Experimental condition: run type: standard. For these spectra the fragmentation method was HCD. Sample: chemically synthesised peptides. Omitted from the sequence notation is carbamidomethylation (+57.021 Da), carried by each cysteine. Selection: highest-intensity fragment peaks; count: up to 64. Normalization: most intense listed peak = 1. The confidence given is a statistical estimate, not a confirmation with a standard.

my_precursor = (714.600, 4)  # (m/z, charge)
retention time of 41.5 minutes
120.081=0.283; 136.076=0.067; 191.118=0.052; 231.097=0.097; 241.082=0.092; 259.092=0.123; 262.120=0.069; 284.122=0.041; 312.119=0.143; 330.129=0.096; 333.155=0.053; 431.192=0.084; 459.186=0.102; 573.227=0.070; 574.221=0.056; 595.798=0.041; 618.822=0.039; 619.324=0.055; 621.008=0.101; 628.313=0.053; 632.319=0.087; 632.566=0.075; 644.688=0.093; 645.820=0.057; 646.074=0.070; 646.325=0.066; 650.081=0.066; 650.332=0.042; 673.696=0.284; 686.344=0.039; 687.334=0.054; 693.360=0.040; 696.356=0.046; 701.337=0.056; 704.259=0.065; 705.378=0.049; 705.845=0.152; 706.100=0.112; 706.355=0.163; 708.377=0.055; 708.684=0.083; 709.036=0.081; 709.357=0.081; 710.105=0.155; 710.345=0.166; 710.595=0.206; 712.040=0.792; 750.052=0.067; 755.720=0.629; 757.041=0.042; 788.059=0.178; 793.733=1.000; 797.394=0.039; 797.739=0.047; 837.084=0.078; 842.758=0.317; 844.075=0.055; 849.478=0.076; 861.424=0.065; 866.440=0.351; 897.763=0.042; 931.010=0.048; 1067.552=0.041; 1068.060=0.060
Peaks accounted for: 849.48 = y15²⁺, 931.01 = y16²⁺ +Y, 621.01 = y16³⁺, 644.69 = y17³⁺ +A, 673.70 = y18³⁺ +S, 1067.55 = y19²⁺ +D, 712.04 = y19³⁺, 755.72 = y20³⁺ +M, 793.73 = y21³⁺ +N, 842.76 = y22³⁺ +F, 632.32 = y22⁴⁺, 866.44 = y23³⁺ +A, 650.08 = y23⁴⁺, 259.09 = b2 +EE, 330.13 = b3 +A, 241.08 = b2-H2O, 312.12 = b3-H2O, 459.19 = b4-H2O, 573.23 = b5-H2O, 574.22 = b5-NH3, 231.10 = a2, 710.11 = precursor-H2O⁴⁺, 710.35 = precursor-NH3⁴⁺, 262.12 = internal FN, 333.16 = internal AFN, 120.08 = imm. F, 136.08 = imm. Y, 632.57 = y22⁴⁺ isotope, 650.33 = y23⁴⁺ isotope, 710.60 = precursor-NH3⁴⁺ isotope, 1068.06 = y19²⁺ isotope
Rank 1: EEAFNMDSAYSEQAAVLLQRSRPSR
How sure: very likely
Could also be: n/a
PTMs: none
Molecular formula: C120H191N37O42S
Explained intensity: 72%
Order not shown by the fragments: S11-R25